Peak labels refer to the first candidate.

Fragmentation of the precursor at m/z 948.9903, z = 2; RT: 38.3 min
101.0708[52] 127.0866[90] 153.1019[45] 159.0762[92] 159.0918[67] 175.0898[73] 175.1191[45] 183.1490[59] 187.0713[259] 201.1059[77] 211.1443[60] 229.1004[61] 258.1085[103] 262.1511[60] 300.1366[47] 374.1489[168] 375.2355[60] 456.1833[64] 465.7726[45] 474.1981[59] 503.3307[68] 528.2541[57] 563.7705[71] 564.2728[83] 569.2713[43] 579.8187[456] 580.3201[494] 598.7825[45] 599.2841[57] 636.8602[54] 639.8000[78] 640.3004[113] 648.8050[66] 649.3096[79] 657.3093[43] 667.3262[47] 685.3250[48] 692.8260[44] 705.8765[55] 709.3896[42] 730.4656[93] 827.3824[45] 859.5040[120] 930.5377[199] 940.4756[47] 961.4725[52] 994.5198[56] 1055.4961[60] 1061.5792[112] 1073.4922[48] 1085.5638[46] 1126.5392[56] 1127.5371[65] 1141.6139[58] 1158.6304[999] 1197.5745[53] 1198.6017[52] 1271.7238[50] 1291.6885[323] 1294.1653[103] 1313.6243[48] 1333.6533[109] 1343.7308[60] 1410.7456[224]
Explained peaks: 175.1191 y(1); 262.1511 y(2); 1410.7456 y(12); 705.8765 y(12)²⁺; 374.1489 b(3); 940.4756 prec-NH3²⁺; 101.0708 immonium Q
Sequence: C[Propionamide]AQLPDIFQNIHLASR
Confidence: about even, 40%
Observed mass: 1895.966 Da

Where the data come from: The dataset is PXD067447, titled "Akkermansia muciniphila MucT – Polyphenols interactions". The sample was obtained from Akkermansia muciniphila ATCC BAA-835. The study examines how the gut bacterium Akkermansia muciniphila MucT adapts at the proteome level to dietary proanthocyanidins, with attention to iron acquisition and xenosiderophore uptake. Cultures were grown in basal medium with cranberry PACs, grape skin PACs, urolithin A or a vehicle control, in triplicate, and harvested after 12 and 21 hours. Digestion protease: trypsin. The instrument was Orbitrap Exploris 480, and the fragmentation method was HCD.